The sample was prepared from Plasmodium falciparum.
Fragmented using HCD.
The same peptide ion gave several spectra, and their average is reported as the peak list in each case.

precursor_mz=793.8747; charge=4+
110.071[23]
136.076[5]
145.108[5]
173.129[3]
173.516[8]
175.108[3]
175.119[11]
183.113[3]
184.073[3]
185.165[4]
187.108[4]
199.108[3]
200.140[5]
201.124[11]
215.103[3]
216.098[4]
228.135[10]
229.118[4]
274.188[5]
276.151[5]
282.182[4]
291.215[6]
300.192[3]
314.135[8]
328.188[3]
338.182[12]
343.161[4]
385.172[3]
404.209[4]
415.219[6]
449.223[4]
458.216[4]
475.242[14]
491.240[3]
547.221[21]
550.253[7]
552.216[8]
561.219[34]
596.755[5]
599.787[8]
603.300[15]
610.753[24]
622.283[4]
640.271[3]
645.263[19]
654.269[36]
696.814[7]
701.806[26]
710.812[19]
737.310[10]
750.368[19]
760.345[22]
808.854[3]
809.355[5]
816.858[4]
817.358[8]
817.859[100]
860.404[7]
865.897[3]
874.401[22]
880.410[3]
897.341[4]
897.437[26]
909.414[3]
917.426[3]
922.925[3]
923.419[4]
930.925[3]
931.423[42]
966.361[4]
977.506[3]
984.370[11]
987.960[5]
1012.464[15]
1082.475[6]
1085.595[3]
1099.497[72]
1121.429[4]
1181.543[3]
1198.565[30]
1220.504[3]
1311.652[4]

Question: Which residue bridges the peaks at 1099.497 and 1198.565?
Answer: The gap amounts to 99.068; the matching residue is valine (V) at residue mass 99.068.

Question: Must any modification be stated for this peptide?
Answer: Yes, list an iTRAQ 4-plex tag on the N-terminus and carbamidomethylation on C6.

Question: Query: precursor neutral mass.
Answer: M = (m/z − 1.00728) × 4 = 3171.470 Da.

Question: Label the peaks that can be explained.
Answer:
* 175.119 = y1
* 338.182 = y2
* 475.242 = y3
* 603.300 = y4
* 750.368 = y5
* 897.437 = y6
* 449.223 = y6(2+)
* 1012.464 = y7
* 1099.497 = y8
* 550.253 = y8(2+)
* 1198.565 = y9
* 599.787 = y9(2+)
* 1311.652 = y10
* 276.151 = b1
* 404.209 = b2
* 491.240 = b3
* 622.283 = b4
* 737.310 = b5
* 897.341 = b6
* 984.370 = b7
* 1121.429 = b8
* 561.219 = b8(2+)
* 1220.504 = b9
* 610.753 = b9(2+)
* 654.269 = b10(2+)
* 710.812 = b11(2+)
* 760.345 = b12(2+)
* 817.859 = b13(2+)
* 874.401 = b14(2+)
* 931.423 = b15(2+)
* 987.960 = b16(2+)
* 458.216 = y3-NH3
* 880.410 = y6-NH3
* 1082.475 = y8-NH3
* 1181.543 = y9-NH3
* 966.361 = b7-H2O
* 552.216 = b8-H2O(2+)
* 645.263 = b10-H2O(2+)
* 701.806 = b11-H2O(2+)
* 808.854 = b13-H2O(2+)
* 173.129 = internal-SL-CO
* 183.113 = internal-SL-H2O
* 187.108 = internal-VS
* 200.140 = internal-LN-CO
* 201.124 = internal-SL
* 215.103 = internal-VD
* 216.098 = internal-QS
* 228.135 = internal-LN
* 229.118 = internal-DL
* 282.182 = internal-VSL-H2O
* 300.192 = internal-VSL
* 328.188 = internal-LVD
* 343.161 = internal-DLN
* 415.219 = internal-SLVD
* 110.071 = immonium H
* 136.076 = immonium Y
* 145.108 = intact tag
* 809.355 = b13-H2O(2+) 13C

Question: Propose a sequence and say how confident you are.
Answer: [iTRAQ4plex]-MQSMDC[Carbamidomethyl]SHVSLVDLNIVSDFFQHYR [near certain]

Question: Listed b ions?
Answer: b1, b2, b3, b4, b5, b6, b7, b8, b9, b10, b11, b12, b13, b14, b15 and b16.

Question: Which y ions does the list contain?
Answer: y1, y2, y3, y4, y5, y6, y7, y8, y9 and y10.

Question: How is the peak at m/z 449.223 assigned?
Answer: The peak at m/z 449.223 is y6(2+): the last 6 residues (FFQHYR), charge 2+.